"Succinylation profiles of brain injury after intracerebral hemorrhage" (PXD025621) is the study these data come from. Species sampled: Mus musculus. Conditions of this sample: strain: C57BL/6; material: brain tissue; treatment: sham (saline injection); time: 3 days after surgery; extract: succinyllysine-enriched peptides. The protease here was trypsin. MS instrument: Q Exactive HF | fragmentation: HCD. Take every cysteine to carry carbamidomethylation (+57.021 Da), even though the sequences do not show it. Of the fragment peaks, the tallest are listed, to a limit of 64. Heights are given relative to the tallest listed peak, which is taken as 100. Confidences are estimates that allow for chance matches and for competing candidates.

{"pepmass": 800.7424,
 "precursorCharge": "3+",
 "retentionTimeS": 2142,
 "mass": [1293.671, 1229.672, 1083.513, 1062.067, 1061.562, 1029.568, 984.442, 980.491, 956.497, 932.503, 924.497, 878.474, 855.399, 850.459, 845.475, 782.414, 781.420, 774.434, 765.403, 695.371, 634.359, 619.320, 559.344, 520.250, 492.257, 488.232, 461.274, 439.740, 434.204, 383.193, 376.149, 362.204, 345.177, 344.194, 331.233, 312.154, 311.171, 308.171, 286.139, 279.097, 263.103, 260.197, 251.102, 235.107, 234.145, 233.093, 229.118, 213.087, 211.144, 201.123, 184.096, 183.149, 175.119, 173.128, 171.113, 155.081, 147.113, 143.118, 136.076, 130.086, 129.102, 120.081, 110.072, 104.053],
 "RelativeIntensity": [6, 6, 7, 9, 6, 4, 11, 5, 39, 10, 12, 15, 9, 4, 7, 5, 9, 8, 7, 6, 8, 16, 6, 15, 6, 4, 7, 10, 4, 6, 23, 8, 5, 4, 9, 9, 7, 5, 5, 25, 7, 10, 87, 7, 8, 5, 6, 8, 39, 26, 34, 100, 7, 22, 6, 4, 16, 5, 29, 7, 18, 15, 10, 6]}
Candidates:
- DYPLPDVAHVTM(ox)LSASQK(succ)ALK 0.99
Modified residues: oxidation on M12 and succinylation on K18 | Calculated monoisotopic mass: 2399.2043 Da | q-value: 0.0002 | Organism: Mus musculus | Measured neutral mass: 2399.205 Da | Stretches of unproven order: D1-Y2, P5-D6, V7-A8, H9-V10, T11-L13, S16-Q17
Annotation: y1 at 147.113; y2 at 260.197; y3 at 331.233; y4 at 559.344; y6 at 774.434; y7 at 845.475; y8 at 932.503; y11 at 1293.671; y13²⁺ at 765.403; y15²⁺ at 850.459; y17²⁺ at 956.497; y19²⁺ at 1061.562; b2 at 279.097; b3 at 376.149; y1-H2O at 129.102; y1-NH3 at 130.086; y11-CH4SO at 1229.672; y17-CH4SO²⁺ at 924.497; y19-CH4SO²⁺ at 1029.568; a2 at 251.102; internal DVA at 286.139; internal VAH at 308.171; internal PDV at 312.154; internal PDVA at 383.193; internal PDVAH at 520.250; internal PDVAHV at 619.320; imm. M at 104.053; imm. H at 110.072; imm. Y at 136.076; y19²⁺ M+1 at 1062.067